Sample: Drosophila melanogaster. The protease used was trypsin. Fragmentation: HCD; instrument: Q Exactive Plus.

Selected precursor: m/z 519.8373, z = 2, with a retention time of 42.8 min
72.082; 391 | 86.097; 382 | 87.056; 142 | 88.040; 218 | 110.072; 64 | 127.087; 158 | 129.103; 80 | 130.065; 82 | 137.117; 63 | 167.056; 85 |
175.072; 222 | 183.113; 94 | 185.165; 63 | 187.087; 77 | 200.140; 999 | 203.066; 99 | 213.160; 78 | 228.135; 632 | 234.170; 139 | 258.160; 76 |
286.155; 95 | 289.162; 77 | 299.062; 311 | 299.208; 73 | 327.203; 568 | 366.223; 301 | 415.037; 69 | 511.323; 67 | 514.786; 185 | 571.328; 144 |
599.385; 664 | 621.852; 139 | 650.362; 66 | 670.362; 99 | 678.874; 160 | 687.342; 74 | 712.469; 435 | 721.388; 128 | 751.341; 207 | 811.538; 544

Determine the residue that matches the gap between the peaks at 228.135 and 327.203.
The gap equals 99.068 and corresponds to valine (V), which has a residue mass of 99.068.

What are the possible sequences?
NLVIPK[+8.0142]PNK[+8.0142]
How sure: 98%

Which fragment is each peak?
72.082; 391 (immonium V) | 86.097; 382 (immonium L/I) | 87.056; 142 (a1) | 88.040; 218 (n/a) | 110.072; 64 (n/a) | 127.087; 158 (n/a) | 129.103; 80 (n/a) | 130.065; 82 (n/a) | 137.117; 63 (y1-H2O) | 167.056; 85 (n/a) |
175.072; 222 (n/a) | 183.113; 94 (n/a) | 185.165; 63 (internal LV-CO) | 187.087; 77 (n/a) | 200.140; 999 (a2) | 203.066; 99 (n/a) | 213.160; 78 (internal LV) | 228.135; 632 (b2) | 234.170; 139 (internal PK[+8.0142]) | 258.160; 76 (n/a) |
286.155; 95 (n/a) | 289.162; 77 (n/a) | 299.062; 311 (n/a) | 299.208; 73 (a3) | 327.203; 568 (b3) | 366.223; 301 (y3) | 415.037; 69 (n/a) | 511.323; 67 (parent-NH3²⁺) | 514.786; 185 (n/a) | 571.328; 144 (n/a) |
599.385; 664 (y5) | 621.852; 139 (n/a) | 650.362; 66 (n/a) | 670.362; 99 (n/a) | 678.874; 160 (n/a) | 687.342; 74 (n/a) | 712.469; 435 (y6) | 721.388; 128 (n/a) | 751.341; 207 (n/a) | 811.538; 544 (y7)